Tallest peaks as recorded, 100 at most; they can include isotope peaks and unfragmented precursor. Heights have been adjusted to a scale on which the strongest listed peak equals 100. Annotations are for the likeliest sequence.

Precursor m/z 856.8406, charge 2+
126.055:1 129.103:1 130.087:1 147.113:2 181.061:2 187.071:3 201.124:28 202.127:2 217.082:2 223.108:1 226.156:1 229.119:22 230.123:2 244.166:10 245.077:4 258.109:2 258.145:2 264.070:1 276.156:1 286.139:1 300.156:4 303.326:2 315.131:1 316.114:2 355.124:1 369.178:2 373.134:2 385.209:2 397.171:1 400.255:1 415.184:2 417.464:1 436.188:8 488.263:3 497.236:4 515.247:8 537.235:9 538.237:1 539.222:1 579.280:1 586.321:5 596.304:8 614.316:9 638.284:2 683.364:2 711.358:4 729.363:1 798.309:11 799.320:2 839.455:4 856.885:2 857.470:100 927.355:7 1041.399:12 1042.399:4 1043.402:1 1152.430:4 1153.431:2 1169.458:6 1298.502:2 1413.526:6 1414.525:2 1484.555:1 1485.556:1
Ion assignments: 147.113 y1, 276.156 y2, 436.188 y3, 537.235 y4, 638.284 y5, 798.309 y6, 927.355 y7, 1041.399 y8, 1413.526 y11, 1484.555 y12, 229.119 b2, 300.156 b3, 129.103 y1-H2O, 130.087 y1-NH3, 258.145 y2-H2O, 201.124 a2, 355.124 int. EEN-H2O, 373.134 int. EEN, 202.127 a2 isotope, 230.123 b2 isotope, 538.237 y4 isotope, 799.320 y6 isotope, 1042.399 y8 isotope, 1043.402 y8 2nd isotope, 1414.525 y11 isotope, 1485.556 y12 isotope
Sequences that fit: {"DLAEENNEC[Carbamidomethyl]TTC[Carbamidomethyl]EK": "98%"}
Elemental formula: C65H105N19O31S2; Theoretical neutral mass: 1711.6665 Da; Mass error: +0.1 ppm; Share of listed intensity explained: 39%; Bonds covered: 10 of 13; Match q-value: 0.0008; Neutral mass: 1711.667 Da; Order taken from the database: D1-L2, E4-N6

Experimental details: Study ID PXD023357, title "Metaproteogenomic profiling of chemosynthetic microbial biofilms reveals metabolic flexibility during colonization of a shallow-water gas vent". Cleavage enzyme: trypsin.